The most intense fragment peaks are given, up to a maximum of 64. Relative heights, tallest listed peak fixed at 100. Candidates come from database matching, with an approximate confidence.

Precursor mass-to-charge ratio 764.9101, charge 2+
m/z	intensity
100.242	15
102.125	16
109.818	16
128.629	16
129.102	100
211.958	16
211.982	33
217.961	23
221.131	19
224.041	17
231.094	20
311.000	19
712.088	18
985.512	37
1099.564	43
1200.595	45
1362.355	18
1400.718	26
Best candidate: KTVTNGAALTAYYR
Match confidence: 90%
Formula: C68H109N19O21; Calculated monoisotopic mass: 1527.8045 Da; Error: +0.7 ppm; Explained intensity: 30%; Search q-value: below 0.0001; Neutral mass: 1527.806 Da
Peak assignments:
y9 985.512
y10 1099.564
y11 1200.595
y13 1400.718

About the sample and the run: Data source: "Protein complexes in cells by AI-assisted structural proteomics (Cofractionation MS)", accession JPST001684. Sample origin: Bacillus subtilis subsp. subtilis str. 168. The sample: strain: 168. Enzyme used for proteolysis: trypsin. Measured on Q Exactive.